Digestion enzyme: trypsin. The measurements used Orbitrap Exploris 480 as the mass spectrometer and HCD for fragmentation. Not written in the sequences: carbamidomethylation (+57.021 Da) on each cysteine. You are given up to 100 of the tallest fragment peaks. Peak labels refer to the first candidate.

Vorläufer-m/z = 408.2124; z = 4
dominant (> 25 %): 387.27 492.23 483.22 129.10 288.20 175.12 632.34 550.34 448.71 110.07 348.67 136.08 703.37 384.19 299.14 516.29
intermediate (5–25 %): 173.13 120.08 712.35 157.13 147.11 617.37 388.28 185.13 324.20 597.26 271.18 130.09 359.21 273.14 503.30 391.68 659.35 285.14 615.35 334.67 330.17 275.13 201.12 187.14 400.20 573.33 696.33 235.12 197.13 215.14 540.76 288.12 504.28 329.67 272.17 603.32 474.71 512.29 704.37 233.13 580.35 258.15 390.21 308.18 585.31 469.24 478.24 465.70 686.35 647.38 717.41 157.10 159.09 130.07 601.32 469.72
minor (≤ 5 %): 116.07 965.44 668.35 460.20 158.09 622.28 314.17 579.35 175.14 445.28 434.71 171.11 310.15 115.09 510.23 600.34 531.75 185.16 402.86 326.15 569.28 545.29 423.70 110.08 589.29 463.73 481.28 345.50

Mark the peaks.
175.12 [y1+], 288.20 [y2+], 387.27 [y3+], 550.34 [y4+], 647.38 [y5+], 324.20 [y5++], 275.13 [b2+], 460.20 [b4+], 597.26 [b5+], 299.14 [b5++], 696.33 [b6+], 348.67 [b6++], 384.19 [b7++], 448.71 [b8++], 492.23 [b9++], 540.76 [b10++], 622.28 [b11++], 158.09 [y1-NH3+], 271.18 [y2-NH3+], 965.44 [b9-H2O+], 483.22 [b9-H2O++], 171.11 [internal VA], 288.12 [internal AES], 110.07 [imm(H)], 136.08 [imm(Y)]

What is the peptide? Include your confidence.
HHGQHVAESPYVLR (99%)